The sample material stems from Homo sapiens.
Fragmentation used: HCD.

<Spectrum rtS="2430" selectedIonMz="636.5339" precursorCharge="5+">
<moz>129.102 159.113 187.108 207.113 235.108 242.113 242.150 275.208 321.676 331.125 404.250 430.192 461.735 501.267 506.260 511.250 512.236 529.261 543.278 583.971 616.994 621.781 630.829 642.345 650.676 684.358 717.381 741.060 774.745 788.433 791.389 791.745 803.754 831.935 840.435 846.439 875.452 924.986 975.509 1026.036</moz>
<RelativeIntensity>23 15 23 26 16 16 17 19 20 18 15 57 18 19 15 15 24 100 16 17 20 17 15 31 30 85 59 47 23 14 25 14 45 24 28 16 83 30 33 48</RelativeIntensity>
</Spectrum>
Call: VSENVIQSTAVTTVSSGTKEQIKGGTGDEKK, probability 99%
Modifications: none; Formula: C132H228N38O52; Monoisotopic mass: 3177.6365 Da; Precursor mass error: -1.1 ppm; Source protein: Aminoacyl tRNA synthase complex-interacting multifunctional protein 1 (AIMP1, Q12904); Position in protein: 92-122; Order not shown by the fragments: V1-S2, E3-N4, S16-K23, G24-D28
Assigned peaks: 275.208 y2 | 404.250 y3 | 791.389 y8 | 831.935 y16²⁺ | 875.452 y17²⁺ | 583.971 y17³⁺ | 924.986 y18²⁺ | 616.994 y18³⁺ | 975.509 y19²⁺ | 650.676 y19³⁺ | 1026.036 y20²⁺ | 684.358 y20³⁺ | 717.381 y21³⁺ | 741.060 y22³⁺ | 774.745 y23³⁺ | 803.754 y24³⁺ | 846.439 y25³⁺ | 187.108 b2 | 430.192 b4 | 529.261 b5 | 642.345 b6 | 129.102 y1-H2O | 501.267 y4-H2O | 511.250 b5-H2O | 512.236 b5-NH3 | 159.113 a2 | 242.150 int IQ | 331.125 int SEN